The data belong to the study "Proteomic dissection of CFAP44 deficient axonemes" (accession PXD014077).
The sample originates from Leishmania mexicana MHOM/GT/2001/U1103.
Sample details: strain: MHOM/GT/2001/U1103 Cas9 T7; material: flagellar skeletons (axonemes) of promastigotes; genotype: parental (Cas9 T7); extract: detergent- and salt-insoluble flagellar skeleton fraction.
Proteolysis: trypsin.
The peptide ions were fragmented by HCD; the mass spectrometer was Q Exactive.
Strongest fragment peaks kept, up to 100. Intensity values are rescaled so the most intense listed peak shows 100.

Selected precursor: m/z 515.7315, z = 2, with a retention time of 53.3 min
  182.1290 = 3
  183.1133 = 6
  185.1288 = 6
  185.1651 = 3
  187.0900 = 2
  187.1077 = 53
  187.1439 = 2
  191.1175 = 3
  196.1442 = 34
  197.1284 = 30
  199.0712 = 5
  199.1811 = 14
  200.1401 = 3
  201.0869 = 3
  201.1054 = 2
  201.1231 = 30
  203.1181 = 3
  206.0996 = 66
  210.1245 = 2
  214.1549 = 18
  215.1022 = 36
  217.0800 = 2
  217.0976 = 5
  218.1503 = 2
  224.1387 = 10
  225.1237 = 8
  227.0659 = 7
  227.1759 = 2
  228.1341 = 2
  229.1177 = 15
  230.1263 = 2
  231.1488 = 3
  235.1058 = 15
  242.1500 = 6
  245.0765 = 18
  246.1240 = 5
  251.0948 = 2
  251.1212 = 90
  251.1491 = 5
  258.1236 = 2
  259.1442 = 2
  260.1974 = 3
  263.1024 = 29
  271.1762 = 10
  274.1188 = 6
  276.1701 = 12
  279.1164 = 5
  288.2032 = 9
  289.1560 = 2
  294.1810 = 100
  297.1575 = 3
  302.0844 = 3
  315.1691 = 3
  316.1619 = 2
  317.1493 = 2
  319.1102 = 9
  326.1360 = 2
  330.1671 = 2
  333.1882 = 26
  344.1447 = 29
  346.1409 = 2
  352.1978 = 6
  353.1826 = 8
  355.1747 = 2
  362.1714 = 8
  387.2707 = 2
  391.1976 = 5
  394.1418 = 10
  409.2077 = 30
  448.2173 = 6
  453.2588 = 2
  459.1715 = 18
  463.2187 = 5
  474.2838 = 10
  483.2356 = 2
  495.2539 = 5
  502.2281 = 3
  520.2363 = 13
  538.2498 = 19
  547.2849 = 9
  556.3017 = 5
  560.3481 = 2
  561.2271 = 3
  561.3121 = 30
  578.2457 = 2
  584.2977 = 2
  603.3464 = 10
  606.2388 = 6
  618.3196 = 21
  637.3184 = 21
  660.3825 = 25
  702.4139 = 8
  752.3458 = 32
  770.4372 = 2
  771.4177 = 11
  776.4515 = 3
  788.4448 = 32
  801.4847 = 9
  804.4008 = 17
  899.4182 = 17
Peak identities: y2 +FK 294.1810, y3 +D 409.2077, y4 +E 538.2498, y5 +V 637.3184, y6 +D 752.3458, y7 +F 899.4182, b2 +MF 279.1164, b3 +D 394.1418, y2-18 276.1701, y3-18 391.1976, y4-18 520.2363, a2 251.1212, internal-DVE-18 326.1360, internal-DVE 344.1447, internal-FDV 362.1714, internal-DVED 459.1715
Call: MFDVEDFK
Conf.: almost certain, 99%
Molecular formula: C47H67N9O15S
Explained intensity: 34%
Bond coverage: 6 of 7
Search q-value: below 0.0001
Source protein: EF-hand domain-containing protein (LMXM_09_0100, E9AML1)
Location: 192-199
Observed mass: 1029.448 Da
Likely co-fragmented peptide: DIVVSELVR, charge 2, m/z 515.30; its peaks: b2 229.1177, y3 387.2707, y5 603.3464, y6 702.4139, y7 801.4847